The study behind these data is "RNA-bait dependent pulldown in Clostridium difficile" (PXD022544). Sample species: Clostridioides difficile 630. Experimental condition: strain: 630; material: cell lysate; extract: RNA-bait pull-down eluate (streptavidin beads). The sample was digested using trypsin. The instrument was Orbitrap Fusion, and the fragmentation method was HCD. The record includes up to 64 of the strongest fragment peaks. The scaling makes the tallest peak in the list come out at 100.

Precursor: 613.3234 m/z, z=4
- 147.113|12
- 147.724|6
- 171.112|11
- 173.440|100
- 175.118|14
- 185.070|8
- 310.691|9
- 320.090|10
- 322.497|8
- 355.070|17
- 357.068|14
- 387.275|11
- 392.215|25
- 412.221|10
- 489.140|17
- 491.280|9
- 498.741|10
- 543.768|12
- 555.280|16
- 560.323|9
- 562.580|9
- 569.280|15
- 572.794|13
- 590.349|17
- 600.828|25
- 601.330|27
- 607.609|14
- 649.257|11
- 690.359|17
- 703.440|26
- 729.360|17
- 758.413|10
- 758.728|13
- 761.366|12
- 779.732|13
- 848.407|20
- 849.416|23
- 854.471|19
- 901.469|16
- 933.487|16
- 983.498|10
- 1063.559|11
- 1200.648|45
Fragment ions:
* 147.113 = y1 +K
* 690.359 = y6
* 1200.648 = y11
* 600.828 = y11++
* 933.487 = y18++
* 779.732 = y23+++
* 171.112 = b2 +IG
* 569.280 = b12++
* 901.469 = y18-CH4SO++
* 412.221 = internal PGEK
* 601.330 = y11++ iso1
Putative peptide: IGQGTKPGM[Oxidation]GGHLPGEKVTEEIAK (prob. 90%)
Modified residues: oxidation on M9; Chemical formula: C105H176N30O35S; Calculated monoisotopic mass: 2449.2635 Da; Error: +0.4 ppm; Share of listed intensity explained: 29%; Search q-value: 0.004; Protein match: Oxidative stress glutamate synthase (CD630_08280, Q18A21); Order taken from the database: Q3-K6, P7-H12, P14-V18, T19-A23